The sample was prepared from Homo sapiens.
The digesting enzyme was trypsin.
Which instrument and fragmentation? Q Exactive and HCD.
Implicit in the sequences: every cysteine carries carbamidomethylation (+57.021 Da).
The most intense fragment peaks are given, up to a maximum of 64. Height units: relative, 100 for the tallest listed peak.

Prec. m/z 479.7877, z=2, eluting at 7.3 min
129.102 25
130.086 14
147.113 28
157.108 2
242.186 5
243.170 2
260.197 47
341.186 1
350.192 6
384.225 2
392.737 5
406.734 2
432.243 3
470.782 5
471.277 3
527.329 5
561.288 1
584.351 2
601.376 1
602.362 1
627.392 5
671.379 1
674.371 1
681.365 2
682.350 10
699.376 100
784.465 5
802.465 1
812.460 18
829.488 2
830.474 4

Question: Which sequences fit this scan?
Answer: {"RKLEGDLK": "99%"}

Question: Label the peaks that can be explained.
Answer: y(1)-18 (129.102) | y(1)-17 (130.086) | y(1) (147.113) | y(2)-18 (242.186) | y(2)-17 (243.170) | y(2) (260.197) | b(6)-18(2+) (341.186) | b(6)(2+) (350.192) | b(7)(2+) (406.734) | y(4) (432.243) | precursor-18(2+) (470.782) | precursor-17(2+) (471.277) | b(4) (527.329) | y(5) (561.288) | b(5) (584.351) | a(6) (671.379) | y(6) (674.371) | b(6)-18 (681.365) | b(6)-17 (682.350) | b(6) (699.376) | a(7) (784.465) | y(7) (802.465) | b(7) (812.460)

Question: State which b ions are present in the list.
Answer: b4, b5, b6 and b7.